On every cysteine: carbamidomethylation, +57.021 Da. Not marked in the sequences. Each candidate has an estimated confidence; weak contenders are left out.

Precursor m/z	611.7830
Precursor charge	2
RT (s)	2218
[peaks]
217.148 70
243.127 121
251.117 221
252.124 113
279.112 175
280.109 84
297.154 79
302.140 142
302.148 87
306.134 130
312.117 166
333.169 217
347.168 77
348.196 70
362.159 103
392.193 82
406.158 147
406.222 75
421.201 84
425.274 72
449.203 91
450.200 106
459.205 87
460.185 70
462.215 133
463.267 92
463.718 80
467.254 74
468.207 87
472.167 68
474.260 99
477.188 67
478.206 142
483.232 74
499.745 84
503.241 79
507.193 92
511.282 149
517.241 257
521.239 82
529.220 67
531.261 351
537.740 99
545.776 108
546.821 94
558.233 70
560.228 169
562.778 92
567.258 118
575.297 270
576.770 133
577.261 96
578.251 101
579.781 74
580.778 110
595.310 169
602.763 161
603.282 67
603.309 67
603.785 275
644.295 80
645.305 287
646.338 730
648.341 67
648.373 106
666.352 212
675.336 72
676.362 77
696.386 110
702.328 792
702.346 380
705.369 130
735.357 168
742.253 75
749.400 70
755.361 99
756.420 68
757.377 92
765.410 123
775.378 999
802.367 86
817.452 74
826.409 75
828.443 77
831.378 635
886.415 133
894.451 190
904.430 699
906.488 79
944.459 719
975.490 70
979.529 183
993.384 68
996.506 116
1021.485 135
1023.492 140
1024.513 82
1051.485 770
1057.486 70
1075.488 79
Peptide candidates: {"FMLEGNPVCR": "secure, 99%"}
Mods: only the fixed ones
Calculated monoisotopic mass: 1221.5634 Da
Precursor mass error: -9.8 ppm
Cleavages seen: 6 of 9
Measured neutral mass: 1221.551 Da
Residues the ladder does not order: P7-R10
Explained peaks: a2 251.117, b2 279.112, b3 392.193, y8-H2O++ 463.718, b4-H2O 503.241, b4 521.239, y4 531.261, b5 578.251, prec-NH3++ 603.282, y5 645.305, y6 702.328, y7 831.378, y8 944.459, y9-H2O 1057.486, y9 1075.488

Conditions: The enzyme used for digestion was trypsin.